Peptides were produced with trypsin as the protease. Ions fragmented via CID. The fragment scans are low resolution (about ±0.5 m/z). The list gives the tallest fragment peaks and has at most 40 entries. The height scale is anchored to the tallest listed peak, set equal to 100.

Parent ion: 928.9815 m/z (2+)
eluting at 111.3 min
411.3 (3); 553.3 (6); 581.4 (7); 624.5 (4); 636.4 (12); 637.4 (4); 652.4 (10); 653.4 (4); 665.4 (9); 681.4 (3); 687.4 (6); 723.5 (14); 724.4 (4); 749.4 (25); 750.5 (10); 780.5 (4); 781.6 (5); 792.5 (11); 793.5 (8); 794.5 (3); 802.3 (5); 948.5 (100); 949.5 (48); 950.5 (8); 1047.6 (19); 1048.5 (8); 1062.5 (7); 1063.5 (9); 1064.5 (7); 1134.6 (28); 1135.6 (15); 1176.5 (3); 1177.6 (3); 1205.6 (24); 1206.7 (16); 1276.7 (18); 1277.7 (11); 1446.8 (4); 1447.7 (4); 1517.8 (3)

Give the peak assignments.
665.4 [y5]; 780.5 [y6 +D]; 948.5 [y8 +PA]; 1047.6 [y9 +V]; 1134.6 [y10 +S]; 1205.6 [y11 +A]; 1276.7 [y12 +A]; 1446.8 [y14 +GL]; 1517.8 [y15 +A]; 411.3 [b4]; 581.4 [b6 +GL]; 652.4 [b7 +A]; 723.5 [b8 +A]; 792.5 [b9-H2O]; 553.3 [a6]; 624.5 [a7]; 653.4 [b7+i]; 724.4 [b8+i]; 949.5 [y8+i]; 1048.5 [y9+i]; 1135.6 [y10+i]; 1206.7 [y11+i]; 1277.7 [y12+i]; 1447.7 [y14+i]

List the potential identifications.
PIEAGLAASVPADFQNEK - 0.99

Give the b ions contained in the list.
b4, b6, b7 and b8.

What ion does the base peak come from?
Ion: y8. m/z: 948.5. Corresponds to the last 8 residues (PADFQNEK), charge 1+.

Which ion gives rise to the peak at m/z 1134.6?
m/z: 1134.6 | Ion: y10 | Description: the last 10 residues (SVPADFQNEK), charge 1+

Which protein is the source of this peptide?
DUF2066 domain-containing protein (B9G79_08750, A0A1Z3N890, Bdellovibrio bacteriovorus), residues 189 to 206.